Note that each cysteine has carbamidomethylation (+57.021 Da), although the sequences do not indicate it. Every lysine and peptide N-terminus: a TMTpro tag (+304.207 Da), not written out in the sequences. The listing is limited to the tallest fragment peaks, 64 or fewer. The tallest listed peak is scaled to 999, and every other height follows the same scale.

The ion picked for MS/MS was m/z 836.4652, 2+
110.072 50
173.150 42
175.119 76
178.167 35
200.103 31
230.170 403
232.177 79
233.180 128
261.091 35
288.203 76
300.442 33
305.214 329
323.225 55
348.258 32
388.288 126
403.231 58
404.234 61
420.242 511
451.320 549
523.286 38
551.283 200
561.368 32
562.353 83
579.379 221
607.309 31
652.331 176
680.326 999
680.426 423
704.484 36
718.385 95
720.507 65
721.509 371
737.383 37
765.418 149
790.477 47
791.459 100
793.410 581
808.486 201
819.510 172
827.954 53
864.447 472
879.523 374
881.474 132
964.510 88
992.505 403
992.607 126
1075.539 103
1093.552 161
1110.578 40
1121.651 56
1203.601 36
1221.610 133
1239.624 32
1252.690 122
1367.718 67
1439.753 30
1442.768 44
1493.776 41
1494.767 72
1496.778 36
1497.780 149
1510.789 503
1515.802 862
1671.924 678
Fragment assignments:
m/z 200.103: int AQ
m/z 261.091: int ME
m/z 305.214: cleaved tag
m/z 420.242: b1+
m/z 451.320: y1+
m/z 523.286: a2+
m/z 551.283: b2+
m/z 561.368: y2-H2O+
m/z 562.353: y2-NH3+
m/z 579.379: y2+
m/z 652.331: a3+
m/z 680.326: b3+
m/z 680.426: y3+
m/z 765.418: a4+
m/z 790.477: y4-H2O+
m/z 791.459: y4-NH3+
m/z 793.410: b4+
m/z 808.486: y4+
m/z 827.954: precursor-NH3++
m/z 864.447: b5+
m/z 879.523: y5+
m/z 964.510: a6+
m/z 992.505: b6+
m/z 992.607: y6+
m/z 1075.539: b7-H2O+
m/z 1093.552: b7+
m/z 1121.651: y7+
m/z 1203.601: b8-H2O+
m/z 1221.610: b8+
m/z 1252.690: y8+
m/z 1671.924: precursor+
Likeliest peptide: DMEIAQTQK, 0.99
Elemental formula: C59[13C]14H124N14[15N]4O23S
Share of listed intensity explained: 65%
Bond coverage: 8 of 8
Protein match: Microtubule-associated protein 4 (MAP4, P27816)
Location: 591-599
Precursor neutral mass: 1670.916 Da
Order not fixed by the main ion series: none

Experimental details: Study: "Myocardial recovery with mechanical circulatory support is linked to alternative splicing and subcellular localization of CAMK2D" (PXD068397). Sample species: Homo sapiens. Protein cleavage by trypsin. The instrument was Q Exactive HF-X. The software merged each recognised isotope cluster into one peak at charge 1.